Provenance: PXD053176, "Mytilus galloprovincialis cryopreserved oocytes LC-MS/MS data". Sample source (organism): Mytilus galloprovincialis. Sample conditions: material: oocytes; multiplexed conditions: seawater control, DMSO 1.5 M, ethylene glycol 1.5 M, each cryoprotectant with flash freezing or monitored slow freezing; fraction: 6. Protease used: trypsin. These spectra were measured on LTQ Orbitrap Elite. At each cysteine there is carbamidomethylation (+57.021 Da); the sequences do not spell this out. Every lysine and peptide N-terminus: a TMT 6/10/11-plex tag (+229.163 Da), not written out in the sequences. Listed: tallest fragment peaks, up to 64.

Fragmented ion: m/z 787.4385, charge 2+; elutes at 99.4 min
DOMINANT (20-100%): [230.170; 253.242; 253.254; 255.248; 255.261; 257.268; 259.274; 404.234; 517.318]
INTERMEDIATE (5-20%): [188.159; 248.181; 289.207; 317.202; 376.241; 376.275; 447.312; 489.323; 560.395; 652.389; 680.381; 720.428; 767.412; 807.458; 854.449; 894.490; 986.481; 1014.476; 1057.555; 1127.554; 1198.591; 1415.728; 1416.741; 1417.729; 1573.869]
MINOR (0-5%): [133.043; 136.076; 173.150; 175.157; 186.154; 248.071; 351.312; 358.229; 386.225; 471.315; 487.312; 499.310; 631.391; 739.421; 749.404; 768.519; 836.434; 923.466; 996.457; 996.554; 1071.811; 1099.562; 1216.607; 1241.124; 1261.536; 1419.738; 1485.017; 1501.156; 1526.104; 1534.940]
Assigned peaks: 376.275 is y_1, 447.312 is y_2, 560.395 is y_3, 720.428 is y_4, 807.458 is y_5, 894.490 is y_6, 1057.555 is y_7, 317.202 is b_1, 404.234 is b_2, 517.318 is b_3, 680.381 is b_4, 767.412 is b_5, 854.449 is b_6, 1014.476 is b_7, 1127.554 is b_8, 1198.591 is b_9, 386.225 is b_2-H2O, 499.310 is b_3-H2O, 749.404 is b_5-H2O, 836.434 is b_6-H2O, 996.457 is b_7-H2O, 289.207 is a_1, 376.241 is a_2, 489.323 is a_3, 652.389 is a_4, 739.421 is a_5, 986.481 is a_7, 1099.562 is a_8, 1573.869 is prec, 133.043 is immonium C(cam), 136.076 is immonium Y, 230.170 is whole tag
Leading candidate: SSLYSSCLAK
Probability: 99%
Modifications: only the fixed ones
Calculated monoisotopic mass: 1572.8587 Da
Mass error: +2.4 ppm
Matched intensity: 41%
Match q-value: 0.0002
Neutral mass: 1572.862 Da